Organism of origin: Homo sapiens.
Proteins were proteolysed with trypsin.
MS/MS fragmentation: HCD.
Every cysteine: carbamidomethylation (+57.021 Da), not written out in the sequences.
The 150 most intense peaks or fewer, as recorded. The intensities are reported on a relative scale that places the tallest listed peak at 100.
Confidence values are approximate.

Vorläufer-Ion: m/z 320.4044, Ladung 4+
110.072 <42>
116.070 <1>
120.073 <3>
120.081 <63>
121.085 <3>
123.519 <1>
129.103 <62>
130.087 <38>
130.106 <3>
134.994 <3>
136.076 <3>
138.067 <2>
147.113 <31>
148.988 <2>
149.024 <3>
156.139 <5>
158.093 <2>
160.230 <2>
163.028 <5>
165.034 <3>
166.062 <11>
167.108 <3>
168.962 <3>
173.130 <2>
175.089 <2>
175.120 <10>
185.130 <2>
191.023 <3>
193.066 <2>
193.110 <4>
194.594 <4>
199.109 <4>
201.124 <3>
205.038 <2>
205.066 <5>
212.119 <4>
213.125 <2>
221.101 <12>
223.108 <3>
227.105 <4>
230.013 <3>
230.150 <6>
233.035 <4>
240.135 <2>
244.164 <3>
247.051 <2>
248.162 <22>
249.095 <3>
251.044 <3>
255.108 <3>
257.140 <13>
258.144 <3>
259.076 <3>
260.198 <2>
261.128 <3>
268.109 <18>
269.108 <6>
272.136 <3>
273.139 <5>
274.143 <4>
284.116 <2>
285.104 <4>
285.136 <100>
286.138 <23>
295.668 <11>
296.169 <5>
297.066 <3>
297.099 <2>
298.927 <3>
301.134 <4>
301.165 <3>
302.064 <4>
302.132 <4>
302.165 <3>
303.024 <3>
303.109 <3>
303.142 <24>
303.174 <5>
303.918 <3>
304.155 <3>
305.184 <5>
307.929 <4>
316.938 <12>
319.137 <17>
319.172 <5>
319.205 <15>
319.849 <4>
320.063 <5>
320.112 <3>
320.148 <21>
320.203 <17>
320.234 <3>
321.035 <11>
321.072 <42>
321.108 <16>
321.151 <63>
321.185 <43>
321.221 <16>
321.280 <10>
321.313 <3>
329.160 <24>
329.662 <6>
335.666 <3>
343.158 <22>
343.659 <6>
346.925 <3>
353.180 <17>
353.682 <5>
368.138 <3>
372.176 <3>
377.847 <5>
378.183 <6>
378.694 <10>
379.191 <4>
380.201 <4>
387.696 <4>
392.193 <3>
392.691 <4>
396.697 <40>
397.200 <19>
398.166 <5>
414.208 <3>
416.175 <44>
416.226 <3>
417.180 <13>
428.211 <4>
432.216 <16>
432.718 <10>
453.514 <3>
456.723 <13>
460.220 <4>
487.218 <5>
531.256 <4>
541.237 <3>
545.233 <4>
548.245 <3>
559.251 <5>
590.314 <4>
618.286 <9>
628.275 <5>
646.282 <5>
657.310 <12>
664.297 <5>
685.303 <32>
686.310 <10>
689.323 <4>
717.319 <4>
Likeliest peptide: FHMASDREGTK
Estimated confidence: 99%
Error: +4.9 ppm; Source protein: FERM, ARHGEF and pleckstrin domain-containing protein 2 (FARP2, O94887); Position in protein: 233-243; Measured neutral mass: 1277.588 Da; Order not fixed by the main ion series: R7-E8
Marked peaks:
m/z 110.072: H immonium
m/z 116.070: y2-NH3++
m/z 120.081: F immonium
m/z 121.085: F immonium isotope
m/z 129.103: y1-H2O
m/z 130.087: y1-NH3
m/z 130.106: y1-H2O isotope
m/z 147.113: y1
m/z 230.150: y2-H2O
m/z 248.162: y2
m/z 257.140: a2
m/z 258.144: a2 isotope
m/z 269.108: internal-HM
m/z 272.136: internal-DR
m/z 285.136: b2
m/z 286.138: b2 isotope
m/z 295.668: y5++
m/z 296.169: y5++ isotope
m/z 305.184: y3
m/z 353.180: y6++
m/z 353.682: y6++ isotope
m/z 377.847: y10+++
m/z 378.183: y10+++ isotope
m/z 387.696: y7-H2O++
m/z 396.697: y7++
m/z 397.200: y7++ isotope
m/z 398.166: b3-H2O
m/z 416.175: b3
m/z 417.180: b3 isotope
m/z 432.216: y8++
m/z 432.718: y8++ isotope
m/z 487.218: b4